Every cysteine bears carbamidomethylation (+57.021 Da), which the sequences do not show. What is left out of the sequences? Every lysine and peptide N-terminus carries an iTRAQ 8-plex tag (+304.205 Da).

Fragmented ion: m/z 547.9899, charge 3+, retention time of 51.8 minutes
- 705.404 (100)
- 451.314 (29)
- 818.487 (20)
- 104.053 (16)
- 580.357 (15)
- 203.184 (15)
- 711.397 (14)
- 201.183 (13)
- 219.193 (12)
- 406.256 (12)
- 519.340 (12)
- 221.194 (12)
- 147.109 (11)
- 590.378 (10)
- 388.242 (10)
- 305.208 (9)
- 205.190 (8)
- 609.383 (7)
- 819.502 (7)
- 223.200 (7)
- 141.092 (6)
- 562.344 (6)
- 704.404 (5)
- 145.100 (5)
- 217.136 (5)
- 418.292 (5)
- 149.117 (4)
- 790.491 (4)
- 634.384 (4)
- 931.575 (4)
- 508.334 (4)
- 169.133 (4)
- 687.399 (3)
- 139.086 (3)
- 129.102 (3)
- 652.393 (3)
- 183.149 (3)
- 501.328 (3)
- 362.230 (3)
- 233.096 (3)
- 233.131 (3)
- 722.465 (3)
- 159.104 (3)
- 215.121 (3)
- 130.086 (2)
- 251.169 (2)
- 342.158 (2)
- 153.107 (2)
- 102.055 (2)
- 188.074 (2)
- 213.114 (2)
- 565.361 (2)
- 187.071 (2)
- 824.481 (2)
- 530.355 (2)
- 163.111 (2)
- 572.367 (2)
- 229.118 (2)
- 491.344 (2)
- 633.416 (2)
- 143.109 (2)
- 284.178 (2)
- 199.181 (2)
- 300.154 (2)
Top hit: TLADIIMEK
ID confidence: very high
Modifications: only the fixed ones
Molecular formula: C59[13C]14H128N16[15N]2O21S
Monoisotopic mass: 1640.9633 Da
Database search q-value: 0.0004
Residues the ladder does not order: none
Annotated peaks: y1 451.314 | y2 580.357 | y3 711.397 | y4 824.481 | b1 406.256 | b2 519.340 | b3 590.378 | b4 705.404 | b5 818.487 | b6 931.575 | y2-H2O 562.344 | b2-H2O 501.328 | b3-H2O 572.367 | b4-H2O 687.399 | a2 491.344 | a5 790.491 | AD internal 187.071 | DI internal 229.118 | LAD internal 300.154 | imm. E 102.055 | imm. M 104.053 | intact tag 305.208

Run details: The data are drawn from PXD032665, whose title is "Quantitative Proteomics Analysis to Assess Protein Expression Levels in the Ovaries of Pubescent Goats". The origin of the sample is Capra hircus. Experimental condition: strain: Anhui white goat; material: ovary; itraq mix: prepubertal and pubertal ovaries. Cleaved with trypsin. Which instrument? Q Exactive HF.